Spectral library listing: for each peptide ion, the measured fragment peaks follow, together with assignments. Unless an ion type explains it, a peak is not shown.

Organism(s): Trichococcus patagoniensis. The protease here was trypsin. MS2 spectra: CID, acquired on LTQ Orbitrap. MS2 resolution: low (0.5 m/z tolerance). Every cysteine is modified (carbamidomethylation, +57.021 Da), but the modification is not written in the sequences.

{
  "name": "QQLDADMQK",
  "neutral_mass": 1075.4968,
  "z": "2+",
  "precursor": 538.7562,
  "mz_values": [240.06,406.02,504.04,521.18,522.22,529.71,592.16,654.14,707.22,820.11],
  "intensity_values": [5,4,3,18,2,100,10,4,16,8],
  "label": ["b2-17","y3","y4-17","y4","y4 13C","prec-18^2+","y5","b6-17","y6","y7"]
}
Reliability: 99%

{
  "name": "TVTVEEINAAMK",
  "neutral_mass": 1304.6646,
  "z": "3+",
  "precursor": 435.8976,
  "mz_values": [201.02,267.56,278.02,324.14,329.94,349.13,388.66,420.20,479.10,534.15,553.22,580.06,647.21,776.25,905.39],
  "intensity_values": [17,19,6,22,27,19,21,21,19,100,54,19,26,13,5],
  "label": ["b2","y5^2+","y2","y6^2+","b6^2+","y3","y7^2+","y4","b9^2+","y5","y10^2+","b11^2+","y6","y7","y8"]
}
Reliability: 99%

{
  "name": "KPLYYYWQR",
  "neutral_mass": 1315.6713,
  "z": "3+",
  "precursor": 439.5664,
  "mz_values": [136.16,303.26,326.86,333.07,408.06,414.53,489.28,502.17,507.70,571.88,652.31,665.34,828.31],
  "intensity_values": [16,40,22,13,10,56,100,25,30,6,26,63,27],
  "label": ["imm. Y","y2","y4^2+","b5^2+","y5^2+","b6^2+","y3","b4","b7^2+","b8^2+","y4","b5","b6"]
}
Reliability: 99%

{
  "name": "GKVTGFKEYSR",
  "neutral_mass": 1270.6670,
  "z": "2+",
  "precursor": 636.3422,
  "mz_values": [186.04,262.09,285.13,368.24,386.23,425.33,443.07,494.40,534.82,543.90,554.28,572.18,590.07,607.96,627.41,682.26,718.27,829.38,847.33,886.46,887.40,987.41,988.53,1086.43,1087.49,1097.49],
  "intensity_values": [6,4,9,4,10,20,5,24,12,100,22,7,17,5,80,21,12,24,10,45,11,85,25,29,9,5],
  "label": ["b2","y2","b3","b4-18","b4","y3","b5","y8^2+","y9-18^2+","y9^2+","y4","b6-18","b6","y10^2+","prec-18^2+","y5","b7","y6","b8","y7","y7 13C","y8","y8 13C","y9","y9 13C","b10"]
}
Reliability: 99%

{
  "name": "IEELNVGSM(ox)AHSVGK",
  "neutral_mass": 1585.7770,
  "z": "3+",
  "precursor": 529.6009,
  "mz_values": [445.38,551.85,608.37,672.76,692.31,721.16,737.33],
  "intensity_values": [6,10,13,100,4,12,48],
  "label": ["y9^2+","y11^2+","y12^2+","y13^2+","b13^2+","b14^2+","y14^2+"]
}
Reliability: 99%

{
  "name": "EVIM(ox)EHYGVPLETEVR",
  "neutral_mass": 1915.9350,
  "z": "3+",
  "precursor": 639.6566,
  "mz_values": [422.25,504.24,581.92,618.22,728.33,746.52,788.39,843.42,844.89,957.44,1074.21],
  "intensity_values": [100,6,9,11,5,11,12,28,6,11,23],
  "label": ["y7^2+","y4","y10^2+","b5","y6-18","y6","y13^2+","y7","y14^2+","b8-18","b9"]
}
Reliability: 99%